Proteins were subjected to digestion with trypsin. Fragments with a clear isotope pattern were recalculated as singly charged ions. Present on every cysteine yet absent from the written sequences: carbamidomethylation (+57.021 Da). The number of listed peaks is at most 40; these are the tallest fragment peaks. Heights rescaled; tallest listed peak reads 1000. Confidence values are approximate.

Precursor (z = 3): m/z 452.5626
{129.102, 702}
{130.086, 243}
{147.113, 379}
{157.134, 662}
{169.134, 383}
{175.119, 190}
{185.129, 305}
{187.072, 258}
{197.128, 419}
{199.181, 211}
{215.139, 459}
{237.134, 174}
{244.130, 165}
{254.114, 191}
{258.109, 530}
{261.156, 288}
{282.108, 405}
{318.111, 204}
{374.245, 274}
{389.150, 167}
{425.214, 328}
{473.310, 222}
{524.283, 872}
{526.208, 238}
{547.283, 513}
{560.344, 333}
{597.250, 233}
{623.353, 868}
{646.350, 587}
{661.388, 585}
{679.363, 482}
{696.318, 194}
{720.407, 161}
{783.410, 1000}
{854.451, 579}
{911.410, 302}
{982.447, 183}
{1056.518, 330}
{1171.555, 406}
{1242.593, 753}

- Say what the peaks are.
  y1 +K: 147.11
y2 +N: 261.16
y5 +TNA: 547.28
y6 +V: 646.35
y7 +H: 783.41
y8 +A: 854.45
y10 +AM: 1056.52
y11 +D: 1171.56
y12 +A: 1242.59
b2 +IA: 185.13
y1-H2O: 129.10
y1-NH3: 130.09
y2-NH3: 244.13
a2: 157.13
int ADA: 258.11
int DAM: 318.11
int ADAM: 389.15

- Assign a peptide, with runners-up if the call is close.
  IADAMAHVTNANK
Confidence: almost certain, 99%

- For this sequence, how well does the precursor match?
  Theoretical m/z = 452.5627, thus error = -0.3 ppm.

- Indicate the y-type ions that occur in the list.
  y1, y2, y5, y6, y7, y8, y10, y11 and y12.

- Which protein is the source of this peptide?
  N-alpha-acetyltransferase 40 (LOC113498728, A0A7E5W2C7, Trichoplusia ni), residues 26 to 38.

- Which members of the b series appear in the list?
  b2.